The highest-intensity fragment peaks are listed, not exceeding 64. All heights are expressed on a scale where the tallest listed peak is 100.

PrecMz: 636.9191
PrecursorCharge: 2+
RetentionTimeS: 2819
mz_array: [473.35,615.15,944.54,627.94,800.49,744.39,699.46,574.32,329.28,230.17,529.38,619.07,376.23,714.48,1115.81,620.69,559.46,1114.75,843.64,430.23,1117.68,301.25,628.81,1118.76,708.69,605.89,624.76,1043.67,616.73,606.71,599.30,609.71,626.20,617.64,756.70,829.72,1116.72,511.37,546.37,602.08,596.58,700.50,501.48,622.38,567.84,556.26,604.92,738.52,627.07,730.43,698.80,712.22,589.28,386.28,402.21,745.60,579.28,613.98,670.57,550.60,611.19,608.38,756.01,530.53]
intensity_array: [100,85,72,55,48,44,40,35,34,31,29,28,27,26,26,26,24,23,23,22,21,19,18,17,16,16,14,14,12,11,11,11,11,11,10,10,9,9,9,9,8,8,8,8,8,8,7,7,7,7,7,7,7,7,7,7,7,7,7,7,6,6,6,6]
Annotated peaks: 301.25 (a1) | 329.28 (b1) | 376.23 (y1) | 402.21 (a2) | 430.23 (b2) | 473.35 (y2) | 501.48 (a3) | 511.37 (b3-H2O) | 529.38 (b3) | 530.53 (b3 iso1) | 556.26 (y3-H2O) | 574.32 (y3) | 627.94 (precursor-H2O 2+) | 699.46 (b4) | 700.50 (b4 iso1) | 744.39 (y4) | 800.49 (b5) | 843.64 (y5) | 944.54 (y6)
Suggested sequence: (tmt)-VTVK(ac)TPK(tmt)
Match confidence: secure, 99%
Modified residues: a TMT 6/10/11-plex tag on the N-terminus, acetylation on K4 and a TMT 6/10/11-plex tag on K7
Calculated mass: 1271.8219 Da
Error: +1.4 ppm
Explained intensity: 48%
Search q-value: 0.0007
Residues whose order the peaks leave open: none

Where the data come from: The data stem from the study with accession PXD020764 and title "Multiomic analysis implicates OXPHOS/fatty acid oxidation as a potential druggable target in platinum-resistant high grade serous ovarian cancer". The sample analysed here came from Homo sapiens. Sample conditions: material: cells; health: high grade serous ovarian cancer; extract: acetyl-lysine peptide enrichment (acetylome); multiplexed conditions: cell line pairs (platinum-sensitive and resistant), carboplatin 8 h, 24 h or vehicle, plus bridge channel. Digestion enzyme: trypsin. Acquisition: CID on Orbitrap Fusion. Fragment masses are of low resolution, good to about 0.5 m/z.